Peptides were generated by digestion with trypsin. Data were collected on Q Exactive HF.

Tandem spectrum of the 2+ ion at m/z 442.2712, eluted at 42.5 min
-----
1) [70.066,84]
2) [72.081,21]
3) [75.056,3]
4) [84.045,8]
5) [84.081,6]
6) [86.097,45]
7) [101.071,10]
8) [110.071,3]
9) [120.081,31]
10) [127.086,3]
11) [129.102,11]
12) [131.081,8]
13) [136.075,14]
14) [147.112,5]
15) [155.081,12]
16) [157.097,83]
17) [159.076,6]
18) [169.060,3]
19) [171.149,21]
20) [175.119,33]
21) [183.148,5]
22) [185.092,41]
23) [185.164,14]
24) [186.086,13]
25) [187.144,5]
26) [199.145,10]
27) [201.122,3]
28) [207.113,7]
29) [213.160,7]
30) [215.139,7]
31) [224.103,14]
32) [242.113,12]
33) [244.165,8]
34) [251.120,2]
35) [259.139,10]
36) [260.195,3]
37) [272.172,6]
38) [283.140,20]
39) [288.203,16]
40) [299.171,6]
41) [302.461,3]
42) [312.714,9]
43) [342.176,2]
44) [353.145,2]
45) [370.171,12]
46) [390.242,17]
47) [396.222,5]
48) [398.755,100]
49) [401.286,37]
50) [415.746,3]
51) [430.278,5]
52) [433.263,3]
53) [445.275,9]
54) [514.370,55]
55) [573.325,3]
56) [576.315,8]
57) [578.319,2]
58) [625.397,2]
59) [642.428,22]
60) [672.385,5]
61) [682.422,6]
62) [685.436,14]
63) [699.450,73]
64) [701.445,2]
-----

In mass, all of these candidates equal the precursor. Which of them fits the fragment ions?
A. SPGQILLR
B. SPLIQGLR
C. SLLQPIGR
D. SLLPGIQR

SPGQILLR, listed as A. Tally of matched b and y ions: 10 for A, 5 for B, 3 for C and 3 for D.

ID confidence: almost certain, 99%
Matched peaks: 398.755 -> y7(2+), 70.066 -> imm P, 157.097 -> a2, 699.450 -> y6, 514.370 -> y4, 86.097 -> imm L/I, 185.092 -> b2, 401.286 -> y3, 175.119 -> y1, 642.428 -> y5, 283.140 -> internal PGQ, 390.242 -> y7-17(2+), 288.203 -> y2, 224.103 -> b3-18, 186.086 -> internal GQ, 370.171 -> b4, 242.113 -> b3, 155.081 -> internal PG, 101.071 -> imm Q, 84.045 -> imm Q-17, 682.422 -> y6-17, 299.171 -> internal GQI, 396.222 -> internal PGQI, 127.086 -> internal PG-28, 433.263 -> prec-18(2+), 625.397 -> y5-17, 342.176 -> a4, 353.145 -> b4-17